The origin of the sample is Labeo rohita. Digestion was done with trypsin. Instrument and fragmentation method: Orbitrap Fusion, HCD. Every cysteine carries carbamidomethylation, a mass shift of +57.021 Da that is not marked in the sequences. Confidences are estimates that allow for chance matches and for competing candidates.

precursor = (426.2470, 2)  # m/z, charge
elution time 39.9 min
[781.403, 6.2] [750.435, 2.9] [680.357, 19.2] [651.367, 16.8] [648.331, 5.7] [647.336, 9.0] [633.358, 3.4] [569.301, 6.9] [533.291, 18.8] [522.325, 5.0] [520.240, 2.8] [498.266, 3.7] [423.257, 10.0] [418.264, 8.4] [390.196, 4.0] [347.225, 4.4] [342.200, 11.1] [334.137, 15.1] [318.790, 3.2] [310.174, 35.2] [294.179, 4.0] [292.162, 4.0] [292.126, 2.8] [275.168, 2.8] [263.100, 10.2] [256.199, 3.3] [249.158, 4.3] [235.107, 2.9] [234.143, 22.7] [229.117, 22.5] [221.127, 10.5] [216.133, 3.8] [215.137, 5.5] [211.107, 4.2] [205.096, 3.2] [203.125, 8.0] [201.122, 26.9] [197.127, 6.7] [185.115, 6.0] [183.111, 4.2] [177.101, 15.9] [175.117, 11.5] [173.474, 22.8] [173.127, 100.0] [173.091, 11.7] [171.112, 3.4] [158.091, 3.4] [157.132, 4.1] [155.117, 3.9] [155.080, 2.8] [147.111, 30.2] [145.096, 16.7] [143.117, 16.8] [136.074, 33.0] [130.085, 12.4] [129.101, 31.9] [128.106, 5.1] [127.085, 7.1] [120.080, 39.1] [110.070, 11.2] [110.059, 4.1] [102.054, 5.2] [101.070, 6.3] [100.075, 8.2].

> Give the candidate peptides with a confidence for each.
TVEVIYK [high, 99%]

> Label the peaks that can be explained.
{"102.054": "imm E", "129.101": "y1-H2O", "130.085": "y1-NH3", "136.074": "imm Y", "147.111": "y1", "173.127": "a2", "183.111": "b2-H2O", "201.122": "b2", "292.162": "y2-H2O", "310.174": "y2", "342.200": "EVI internal", "423.257": "y3", "522.325": "y4", "633.358": "y5-H2O", "651.367": "y5", "750.435": "y6"}
Probably mixed in: ATFDAISK (2+), giving b2 173.091, y2 234.143, y3 347.225, y4 418.264, y5 533.291, y6 680.357, y7 781.403